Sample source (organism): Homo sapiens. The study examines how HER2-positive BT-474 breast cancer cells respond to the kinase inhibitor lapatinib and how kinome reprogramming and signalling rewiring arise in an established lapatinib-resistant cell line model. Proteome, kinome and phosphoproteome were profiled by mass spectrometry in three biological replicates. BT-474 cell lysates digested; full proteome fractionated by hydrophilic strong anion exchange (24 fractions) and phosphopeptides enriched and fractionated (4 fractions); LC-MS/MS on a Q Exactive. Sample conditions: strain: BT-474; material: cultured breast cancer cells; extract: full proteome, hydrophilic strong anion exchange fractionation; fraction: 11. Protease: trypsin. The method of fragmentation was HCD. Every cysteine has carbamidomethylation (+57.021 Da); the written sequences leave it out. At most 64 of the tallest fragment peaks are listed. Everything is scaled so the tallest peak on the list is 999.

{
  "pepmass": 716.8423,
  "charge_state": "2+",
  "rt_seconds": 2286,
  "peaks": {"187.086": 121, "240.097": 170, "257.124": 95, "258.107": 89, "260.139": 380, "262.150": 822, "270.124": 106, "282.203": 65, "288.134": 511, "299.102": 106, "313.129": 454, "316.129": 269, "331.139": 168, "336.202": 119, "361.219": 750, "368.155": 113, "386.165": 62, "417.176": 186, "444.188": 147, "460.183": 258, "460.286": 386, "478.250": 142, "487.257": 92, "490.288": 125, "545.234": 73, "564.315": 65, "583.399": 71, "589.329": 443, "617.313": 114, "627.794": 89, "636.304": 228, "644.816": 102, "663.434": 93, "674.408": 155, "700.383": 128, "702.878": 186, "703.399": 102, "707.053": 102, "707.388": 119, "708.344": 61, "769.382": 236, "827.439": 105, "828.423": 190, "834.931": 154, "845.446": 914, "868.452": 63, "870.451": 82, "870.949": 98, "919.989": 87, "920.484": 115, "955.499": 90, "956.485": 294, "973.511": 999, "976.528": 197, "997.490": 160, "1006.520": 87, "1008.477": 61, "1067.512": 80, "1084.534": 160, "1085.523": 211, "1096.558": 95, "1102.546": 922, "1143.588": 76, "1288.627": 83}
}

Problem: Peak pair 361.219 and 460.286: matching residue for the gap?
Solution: Gap 99.067: valine (V), residue mass 99.068.

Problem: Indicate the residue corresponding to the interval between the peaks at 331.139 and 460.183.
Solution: The gap equals 129.044 and corresponds to glutamate (E), which has a residue mass of 129.043.

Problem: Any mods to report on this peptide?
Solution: Yes (carbamylation on the N-terminus).

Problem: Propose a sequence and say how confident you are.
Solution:
#1 [+43.0058]-TWEQQQEVVSR, probability 99%

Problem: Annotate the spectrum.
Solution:
y(2)	262.150
y(3)	361.219
y(4)	460.286
y(5)	589.329
y(7)	845.446
y(8)	973.511
y(8)(2+)	487.257
y(9)	1102.546
y(10)	1288.627
y(10)(2+)	644.816
b(2)	331.139
b(3)	460.183
y(7)-18	827.439
y(7)-17	828.423
y(8)-18	955.499
y(8)-17	956.485
y(8)-18(2+)	478.250
y(9)-18	1084.534
y(9)-17	1085.523
y(10)-17(2+)	636.304
b(2)-18	313.129
internal EQ-18	240.097
internal QQ	257.124
internal EQ	258.107
internal WE-28	288.134
internal WE	316.129
internal EQQ-18	368.155
internal EQQ	386.165
internal WEQ	444.188